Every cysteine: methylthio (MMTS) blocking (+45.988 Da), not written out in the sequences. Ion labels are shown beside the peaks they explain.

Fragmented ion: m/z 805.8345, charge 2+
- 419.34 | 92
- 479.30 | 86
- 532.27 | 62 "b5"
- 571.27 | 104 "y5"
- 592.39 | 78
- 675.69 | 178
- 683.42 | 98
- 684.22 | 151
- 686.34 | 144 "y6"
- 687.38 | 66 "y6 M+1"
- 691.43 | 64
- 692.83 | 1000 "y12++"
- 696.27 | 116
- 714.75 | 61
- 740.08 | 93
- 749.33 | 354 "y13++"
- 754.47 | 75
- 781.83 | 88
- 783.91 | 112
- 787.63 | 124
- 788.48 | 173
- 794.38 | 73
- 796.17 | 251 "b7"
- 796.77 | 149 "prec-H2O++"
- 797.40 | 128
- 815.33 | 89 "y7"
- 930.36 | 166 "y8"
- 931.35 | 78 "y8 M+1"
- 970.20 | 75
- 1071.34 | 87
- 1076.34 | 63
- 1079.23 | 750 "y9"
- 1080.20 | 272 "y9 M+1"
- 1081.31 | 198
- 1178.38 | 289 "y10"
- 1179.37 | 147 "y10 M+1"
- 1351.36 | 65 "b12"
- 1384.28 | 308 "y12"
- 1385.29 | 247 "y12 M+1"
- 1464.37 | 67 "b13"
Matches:
* IIGCVCDEDSSHIK (99%)
Elemental formula: C64H107N17O23S4
Monoisotopic mass: 1609.6609 Da
Explained intensity: 68%
Bond coverage: 10 of 13
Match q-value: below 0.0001
Species: Bemisia tabaci
Measured neutral mass: 1609.654 Da

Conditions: Sample organism: Bemisia tabaci. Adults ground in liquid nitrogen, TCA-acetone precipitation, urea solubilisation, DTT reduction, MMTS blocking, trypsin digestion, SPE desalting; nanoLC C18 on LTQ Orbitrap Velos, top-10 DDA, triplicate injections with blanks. Experimental condition: material: whole adult insects; medium: cotton seedlings. The peptides result from digestion with trypsin. The measurements were made on LTQ Orbitrap Velos. Fragment tolerance: 0.5 m/z.